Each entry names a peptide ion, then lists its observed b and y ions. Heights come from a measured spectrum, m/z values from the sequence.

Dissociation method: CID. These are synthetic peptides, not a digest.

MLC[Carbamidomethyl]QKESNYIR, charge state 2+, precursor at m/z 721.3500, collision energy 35
	[245.13, 400] <b2>
	[288.20, 300] <y2>
	[405.16, 1400] <b3>
	[451.27, 700] <y3>
	[455.24, 200] <y7(2+)>
	[533.22, 700] <b4>
	[565.31, 700] <y4>
	[599.29, 9999] <y9(2+)>
	[634.29, 1500] <b10(2+)>
	[652.34, 4299] <y5>
	[655.83, 2700] <y10(2+)>
	[661.32, 800] <b5>
	[781.38, 6899] <y6>
	[790.36, 1400] <b6>
	[877.39, 300] <b7>
	[909.48, 4399] <y7>
	[991.43, 300] <b8>
	[1037.54, 2600] <y8>
	[1154.50, 300] <b9>
	[1197.57, 1700] <y9>
	[1267.58, 700] <b10>

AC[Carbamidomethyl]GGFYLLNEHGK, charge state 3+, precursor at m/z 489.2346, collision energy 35
	[204.13, 200] <y2>
	[232.08, 700] <b2>
	[470.24, 200] <y4>
	[584.28, 400] <y5>
	[589.30, 400] <y10(2+)>
	[617.81, 9999] <y11(2+)>
	[656.25, 200] <b6>
	[697.36, 1000] <y6>
	[769.33, 200] <b7>
	[810.45, 100] <y7>

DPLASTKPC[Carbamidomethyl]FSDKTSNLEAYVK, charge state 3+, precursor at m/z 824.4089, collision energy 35
	[326.17, 967] <b3>
	[397.21, 1290] <b4>
	[480.28, 967] <y4>
	[484.24, 645] <b5>
	[576.82, 1612] <y10(2+)>
	[585.29, 645] <b6>
	[609.32, 645] <y5>
	[634.33, 323] <y11(2+)>
	[660.30, 323] <b12(2+)>
	[677.85, 645] <y12(2+)>
	[713.38, 645] <b7>
	[724.35, 967] <b13(2+)>
	[751.38, 967] <y13(2+)>
	[774.87, 1290] <b14(2+)>
	[810.44, 1612] <b8>
	[836.45, 645] <y7>
	[879.92, 5161] <y15(2+)>
	[923.48, 1935] <y8>
	[943.97, 1935] <y16(2+)>
	[970.47, 323] <b9>
	[994.49, 3224] <y17(2+)>
	[996.47, 645] <b18(2+)>
	[1024.53, 2903] <y9>
	[1031.99, 967] <b19(2+)>
	[1038.01, 9999] <y18(2+)>
	[1073.53, 8062] <y19(2+)>
	[1113.52, 1290] <b20(2+)>
	[1117.53, 323] <b10>
	[1130.07, 1935] <y20(2+)>
	[1152.63, 645] <y10>
	[1163.06, 967] <b21(2+)>
	[1204.57, 323] <b11>
	[1319.59, 967] <b12>

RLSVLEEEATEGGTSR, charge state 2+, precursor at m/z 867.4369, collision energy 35
	[270.19, 1064] <b2>
	[357.22, 213] <b3>
	[363.20, 1064] <y3>
	[420.22, 638] <y4>
	[454.21, 425] <y9(2+)>
	[456.29, 851] <b4>
	[477.24, 9359] <y5>
	[478.76, 1915] <b8(2+)>
	[518.73, 213] <y10(2+)>
	[564.80, 638] <b10(2+)>
	[569.38, 1489] <b5>
	[583.25, 851] <y11(2+)>
	[606.28, 851] <y6>
	[629.32, 425] <b11(2+)>
	[639.79, 1277] <y12(2+)>
	[657.83, 1064] <b12(2+)>
	[686.34, 638] <b13(2+)>
	[689.33, 213] <y13(2+)>
	[698.42, 5532] <b6>
	[707.33, 1064] <y7>
	[732.84, 638] <y14(2+)>
	[736.86, 638] <b14(2+)>
	[778.37, 7021] <y8>
	[789.39, 425] <y15(2+)>
	[827.46, 5746] <b7>
	[907.41, 4467] <y9>
	[956.50, 6381] <b8>
	[1027.54, 2340] <b9>
	[1036.45, 6381] <y10>
	[1128.59, 1489] <b10>
	[1165.50, 1064] <y11>
	[1257.63, 9999] <b11>
	[1278.58, 1915] <y12>
	[1314.65, 1489] <b12>
	[1371.68, 1489] <b13>
	[1377.65, 638] <y13>
	[1464.68, 1915] <y14>
	[1472.72, 851] <b14>
	[1559.75, 1915] <b15>
	[1577.77, 3403] <y15>

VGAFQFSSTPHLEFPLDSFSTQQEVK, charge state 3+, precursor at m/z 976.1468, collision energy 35
	[375.20, 800] <b4>
	[483.75, 200] <y8(2+)>
	[503.26, 1500] <b5>
	[527.26, 100] <y9(2+)>
	[580.28, 600] <b11(2+)>
	[631.34, 800] <y5>
	[636.82, 200] <b12(2+)>
	[641.32, 300] <y11(2+)>
	[650.33, 1500] <b6>
	[689.85, 3701] <y12(2+)>
	[701.34, 2099] <b13(2+)>
	[732.39, 1400] <y6>
	[737.36, 600] <b7>
	[763.38, 1899] <y13(2+)>
	[774.88, 2199] <b14(2+)>
	[819.42, 4199] <y7>
	[823.40, 900] <b15(2+)>
	[824.39, 400] <b8>
	[879.95, 900] <b16(2+)>
	[884.44, 1800] <y15(2+)>
	[925.44, 1700] <b9>
	[937.46, 2700] <b17(2+)>
	[952.97, 1500] <y16(2+)>
	[966.49, 1700] <y8>
	[980.98, 600] <b18(2+)>
	[1001.50, 3701] <y17(2+)>
	[1022.49, 400] <b10>
	[1052.02, 2099] <y18(2+)>
	[1053.52, 3501] <y9>
	[1054.51, 2800] <b19(2+)>
	[1095.54, 3000] <y19(2+)>
	[1098.03, 600] <b20(2+)>
	[1139.06, 7001] <y20(2+)>
	[1148.55, 1999] <b21(2+)>
	[1159.55, 500] <b11>
	[1168.55, 2700] <y10>
	[1212.59, 9999] <y21(2+)>
	[1272.64, 300] <b12>
	[1276.61, 3601] <b23(2+)>
	[1281.63, 1100] <y11>
	[1341.13, 700] <b24(2+)>
	[1350.15, 1100] <y23(2+)>
	[1378.68, 6601] <y12>
	[1390.66, 1300] <b25(2+)>
	[1401.68, 1300] <b13>
	[1525.75, 1300] <y13>
	[1548.75, 2099] <b14>
	[1654.80, 700] <y14>
	[1767.88, 200] <y15>

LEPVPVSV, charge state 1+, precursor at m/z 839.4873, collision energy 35
	[401.24, 8598] <y4>
	[439.26, 700] <b4>
	[597.36, 9999] <y6>
	[635.38, 1700] <b6>
	[722.41, 1400] <b7>